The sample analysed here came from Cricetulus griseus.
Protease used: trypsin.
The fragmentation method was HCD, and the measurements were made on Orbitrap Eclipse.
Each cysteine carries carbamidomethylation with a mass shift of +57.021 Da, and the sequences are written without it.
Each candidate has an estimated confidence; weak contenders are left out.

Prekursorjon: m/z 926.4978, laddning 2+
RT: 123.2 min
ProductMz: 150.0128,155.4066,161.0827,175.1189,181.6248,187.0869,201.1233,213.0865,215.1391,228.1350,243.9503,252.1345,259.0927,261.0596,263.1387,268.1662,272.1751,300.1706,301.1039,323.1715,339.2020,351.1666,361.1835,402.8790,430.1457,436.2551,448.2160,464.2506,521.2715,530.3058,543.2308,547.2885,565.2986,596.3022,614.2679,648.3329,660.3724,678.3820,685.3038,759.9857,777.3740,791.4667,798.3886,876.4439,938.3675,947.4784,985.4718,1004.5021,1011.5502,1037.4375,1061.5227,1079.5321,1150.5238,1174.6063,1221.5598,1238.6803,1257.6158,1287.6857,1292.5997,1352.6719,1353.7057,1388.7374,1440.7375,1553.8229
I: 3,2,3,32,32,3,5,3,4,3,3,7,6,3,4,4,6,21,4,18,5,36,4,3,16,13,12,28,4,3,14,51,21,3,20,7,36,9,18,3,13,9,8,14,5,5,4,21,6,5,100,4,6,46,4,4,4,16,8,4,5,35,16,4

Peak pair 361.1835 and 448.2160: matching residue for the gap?
The match is serine (S): gap 87.0325, residue mass 87.0320.

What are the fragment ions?
175.1189 y1 +R, 361.1835 y3 +AD, 448.2160 y4 +S, 648.3329 y6 +SL, 777.3740 y7 +E, 876.4439 y8 +V, 947.4784 y9 +A, 1004.5021 y10 +G, 1061.5227 y11 +G, 1174.6063 y12 +L, 1287.6857 y13 +L, 1388.7374 y14 +T, 351.1666 b4, 464.2506 b5 +I, 565.2986 b6 +T, 678.3820 b7 +L, 791.4667 b8 +L, 547.2885 b6-H2O, 660.3724 b7-H2O, 252.1345 a3, 323.1715 a4, 436.2551 a5, 201.1233 internal SL, 215.1391 internal IT, 228.1350 internal LGG

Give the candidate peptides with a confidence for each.
[Gln->pyro-Glu]-QPAAITLLGGAVESLSADR, firm, 99%